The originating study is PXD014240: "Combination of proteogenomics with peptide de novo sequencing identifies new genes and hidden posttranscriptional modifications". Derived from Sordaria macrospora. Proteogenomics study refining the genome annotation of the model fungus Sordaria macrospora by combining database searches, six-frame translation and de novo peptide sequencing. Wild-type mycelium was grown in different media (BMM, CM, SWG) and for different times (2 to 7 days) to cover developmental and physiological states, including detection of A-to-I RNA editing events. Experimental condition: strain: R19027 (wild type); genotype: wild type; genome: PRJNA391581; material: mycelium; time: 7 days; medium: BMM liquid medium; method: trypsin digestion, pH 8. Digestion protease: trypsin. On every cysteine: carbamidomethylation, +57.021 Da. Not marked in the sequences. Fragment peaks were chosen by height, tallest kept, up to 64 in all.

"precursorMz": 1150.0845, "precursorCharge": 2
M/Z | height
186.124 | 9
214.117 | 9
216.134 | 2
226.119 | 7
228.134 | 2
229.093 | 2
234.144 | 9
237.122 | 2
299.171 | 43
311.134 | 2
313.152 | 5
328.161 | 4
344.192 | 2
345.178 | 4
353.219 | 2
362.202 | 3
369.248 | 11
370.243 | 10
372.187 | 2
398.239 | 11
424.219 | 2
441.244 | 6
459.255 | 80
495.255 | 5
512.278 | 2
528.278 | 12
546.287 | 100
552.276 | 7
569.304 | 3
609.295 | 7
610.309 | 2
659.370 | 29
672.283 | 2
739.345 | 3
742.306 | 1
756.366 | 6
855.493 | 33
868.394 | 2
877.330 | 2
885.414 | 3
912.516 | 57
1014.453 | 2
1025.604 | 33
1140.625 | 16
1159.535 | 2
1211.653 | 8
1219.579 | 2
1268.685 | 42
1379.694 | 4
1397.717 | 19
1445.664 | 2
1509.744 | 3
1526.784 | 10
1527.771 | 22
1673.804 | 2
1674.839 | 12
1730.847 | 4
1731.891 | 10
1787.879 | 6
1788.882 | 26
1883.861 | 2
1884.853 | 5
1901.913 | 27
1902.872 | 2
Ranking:
- ALNVNGGFEEGADLGPVISPQSK (99%)
Chemical formula: C100H159N27O35
Precursor mass error: +2.3 ppm
Share of listed intensity explained: 83%
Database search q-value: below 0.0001
From protein: methylmalonate-semialdehyde dehydrogenase (CoA acylating) (SMACR_04851, A0A8S8ZY10)
Order not fixed by the main ion series: A1-N3, G7-E9, P16-V17, S22-K23
Peak labels: 234.14 y2+ | 362.20 y3+ | 459.26 y4+ | 546.29 y5+ | 659.37 y6+ | 855.49 y8+ | 912.52 y9+ | 1025.60 y10+ | 1140.63 y11+ | 1211.65 y12+ | 1268.69 y13+ | 1397.72 y14+ | 1730.85 y17+ | 1787.88 y18+ | 1901.91 y19+ | 299.17 b3+ | 398.24 b4+ | 512.28 b5+ | 569.30 b6+ | 1159.54 b12+ | 216.13 y2-H2O+ | 344.19 y3-H2O+ | 345.18 y3-NH3+ | 441.24 y4-H2O+ | 528.28 y5-H2O+ | 1509.74 y15-NH3+ | 495.26 b5-NH3+ | 552.28 b6-NH3+ | 609.30 b7-NH3+ | 756.37 b8-NH3+ | 885.41 b9-NH3+ | 1014.45 b10-NH3+ | 370.24 a4+ | 186.12 internal NV-CO | 214.12 internal NV | 226.12 internal PQ | 228.13 internal LN | 229.09 internal NGG | 313.15 internal SPQ | 328.16 internal NVN